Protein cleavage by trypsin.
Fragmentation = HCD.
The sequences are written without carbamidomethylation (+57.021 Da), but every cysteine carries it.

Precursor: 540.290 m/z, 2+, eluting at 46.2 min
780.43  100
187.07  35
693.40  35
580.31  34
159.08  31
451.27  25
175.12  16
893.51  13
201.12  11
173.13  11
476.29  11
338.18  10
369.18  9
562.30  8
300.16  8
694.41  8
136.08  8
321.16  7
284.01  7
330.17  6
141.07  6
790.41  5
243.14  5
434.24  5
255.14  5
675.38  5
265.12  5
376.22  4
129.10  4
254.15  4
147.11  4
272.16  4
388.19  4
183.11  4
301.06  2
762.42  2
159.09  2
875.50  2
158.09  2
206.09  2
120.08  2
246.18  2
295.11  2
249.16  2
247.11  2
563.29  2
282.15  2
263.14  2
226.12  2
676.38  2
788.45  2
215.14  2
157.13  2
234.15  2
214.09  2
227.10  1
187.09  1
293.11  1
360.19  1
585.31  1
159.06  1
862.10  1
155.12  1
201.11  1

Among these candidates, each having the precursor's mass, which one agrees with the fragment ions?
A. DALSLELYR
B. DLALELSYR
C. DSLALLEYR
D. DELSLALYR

Select A (DALSLELYR). Matches (b and y ions) = 9 for A, 4 for B, 4 for C and 3 for D.

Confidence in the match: 99%
Ions assigned: 175.12 y1 +R | 338.18 y2 +Y | 451.27 y3 +L | 580.31 y4 +E | 693.40 y5 +L | 780.43 y6 +S | 893.51 y7 +L | 187.07 b2 +DA | 300.16 b3 +L | 158.09 y1-NH3 | 321.16 y2-NH3 | 434.24 y3-NH3 | 562.30 y4-H2O | 563.29 y4-NH3 | 675.38 y5-H2O | 762.42 y6-H2O | 875.50 y7-H2O | 282.15 b3-H2O | 369.18 b4-H2O | 159.08 a2 | 272.16 a3 | 173.13 int(LS-CO) | 183.11 int(LS-H2O) | 201.12 int(LS) | 215.14 int(LE-CO) | 243.14 int(LE) | 330.17 int(SLE) | 136.08 immonium Y